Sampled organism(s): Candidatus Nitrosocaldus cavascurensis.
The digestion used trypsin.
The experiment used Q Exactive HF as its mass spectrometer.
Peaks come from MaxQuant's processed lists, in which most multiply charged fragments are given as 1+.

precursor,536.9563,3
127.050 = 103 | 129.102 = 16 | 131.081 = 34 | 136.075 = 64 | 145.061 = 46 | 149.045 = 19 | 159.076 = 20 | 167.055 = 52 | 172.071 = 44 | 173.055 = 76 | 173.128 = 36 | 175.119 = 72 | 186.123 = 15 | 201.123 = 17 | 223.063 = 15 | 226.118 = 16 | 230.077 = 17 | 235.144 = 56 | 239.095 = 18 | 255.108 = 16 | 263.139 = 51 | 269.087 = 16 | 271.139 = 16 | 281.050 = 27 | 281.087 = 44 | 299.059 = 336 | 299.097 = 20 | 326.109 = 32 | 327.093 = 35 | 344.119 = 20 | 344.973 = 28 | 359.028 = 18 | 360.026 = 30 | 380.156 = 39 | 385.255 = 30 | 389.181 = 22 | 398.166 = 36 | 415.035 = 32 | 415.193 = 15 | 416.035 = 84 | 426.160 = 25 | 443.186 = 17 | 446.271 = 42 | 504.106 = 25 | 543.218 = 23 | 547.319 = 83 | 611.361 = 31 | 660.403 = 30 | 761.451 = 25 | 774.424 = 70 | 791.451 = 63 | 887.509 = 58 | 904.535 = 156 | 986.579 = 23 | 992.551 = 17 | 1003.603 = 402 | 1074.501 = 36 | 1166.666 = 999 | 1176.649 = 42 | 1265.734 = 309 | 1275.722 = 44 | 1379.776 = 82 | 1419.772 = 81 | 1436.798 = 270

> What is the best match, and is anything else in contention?
#1 GDGNVYVIYSRPIR (99%)

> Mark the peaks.
y1 175.119, y3 385.255, y6 791.451, y7 904.535, y8 1003.603, y9 1166.666, y10 1265.734, y11 1379.776, y12 1436.798, b2 173.055, b3 230.077, b4 344.119, b5 443.186, y5-NH3 611.361, y6-NH3 774.424, y7-NH3 887.509, y8-NH3 986.579, y12-NH3 1419.772, b4-H2O 326.109, b4-NH3 327.093, b5-NH3 426.160, a2 145.061, a5 415.193, int(GN) 172.071, int(VY-CO) 235.144, int(VY) 263.139, int(GNV) 271.139, immonium Y 136.075

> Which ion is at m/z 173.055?
The peak at m/z 173.055 is assigned to b2, which represents the first 2 residues (GD), charge 1+.

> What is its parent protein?
Uncharacterized protein (NCAV_0475, A0A2K5APS8), residues 100 to 113.

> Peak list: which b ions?
b2, b3, b4 and b5.

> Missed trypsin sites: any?
No missed cleavages.